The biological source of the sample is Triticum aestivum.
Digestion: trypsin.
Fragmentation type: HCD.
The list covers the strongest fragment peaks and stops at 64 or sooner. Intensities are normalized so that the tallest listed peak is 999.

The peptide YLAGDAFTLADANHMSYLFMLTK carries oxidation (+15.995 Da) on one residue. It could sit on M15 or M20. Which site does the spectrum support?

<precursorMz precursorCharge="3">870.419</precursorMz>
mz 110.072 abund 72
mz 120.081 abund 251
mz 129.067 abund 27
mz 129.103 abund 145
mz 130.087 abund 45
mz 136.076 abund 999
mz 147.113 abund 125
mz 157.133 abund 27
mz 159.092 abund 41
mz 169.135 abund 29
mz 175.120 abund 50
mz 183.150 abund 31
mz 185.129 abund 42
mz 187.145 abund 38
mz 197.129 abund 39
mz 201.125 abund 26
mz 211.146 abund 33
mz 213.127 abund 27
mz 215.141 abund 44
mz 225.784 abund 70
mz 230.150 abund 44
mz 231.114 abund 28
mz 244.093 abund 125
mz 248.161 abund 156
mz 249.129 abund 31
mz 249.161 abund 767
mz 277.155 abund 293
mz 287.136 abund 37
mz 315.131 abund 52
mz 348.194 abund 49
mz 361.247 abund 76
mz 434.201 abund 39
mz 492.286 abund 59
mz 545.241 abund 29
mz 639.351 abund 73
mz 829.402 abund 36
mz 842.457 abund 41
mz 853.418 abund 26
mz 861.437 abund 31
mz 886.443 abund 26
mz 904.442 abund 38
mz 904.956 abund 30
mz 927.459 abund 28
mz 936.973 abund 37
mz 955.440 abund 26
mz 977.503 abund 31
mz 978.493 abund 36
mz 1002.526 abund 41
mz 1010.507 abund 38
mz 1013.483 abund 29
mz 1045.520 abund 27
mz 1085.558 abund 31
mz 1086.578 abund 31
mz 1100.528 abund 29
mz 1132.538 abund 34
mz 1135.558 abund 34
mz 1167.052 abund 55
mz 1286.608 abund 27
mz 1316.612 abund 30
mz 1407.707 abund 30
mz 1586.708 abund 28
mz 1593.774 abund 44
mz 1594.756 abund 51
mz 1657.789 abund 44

Modified at M15: YLAGDAFTLADANHM(+15.99)SYLFMLTK. Fits M15, not M20: y4 at 492.286, y5 at 639.351 and y8 at 1002.526.

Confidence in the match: secure, 99%
What each peak is: y1 (147.11), y2 (248.16), y3 (361.25), y4 (492.29), y5 (639.35), y8 (1002.53), y10 (1286.61), y13 (1586.71), y14 (1657.79), y14^2 (829.40), y18^2 (1045.52), y21^2 (1167.05), b2 (277.16), b3 (348.19), y1-H2O (129.10), y1-NH3 (130.09), y2-H2O (230.15), y9-NH3 (1132.54), y12-CH4SO (1407.71), y14-CH4SO (1593.77), y16-H2O^2 (927.46), a2 (249.16), int AG (129.07), int LA-CO (157.13), int LA (185.13), int TL-CO (187.15), int TL-H2O (197.13), int TL (215.14), int AGD (244.09), int AGDA (315.13), immonium H (110.07), immonium F (120.08), immonium Y (136.08)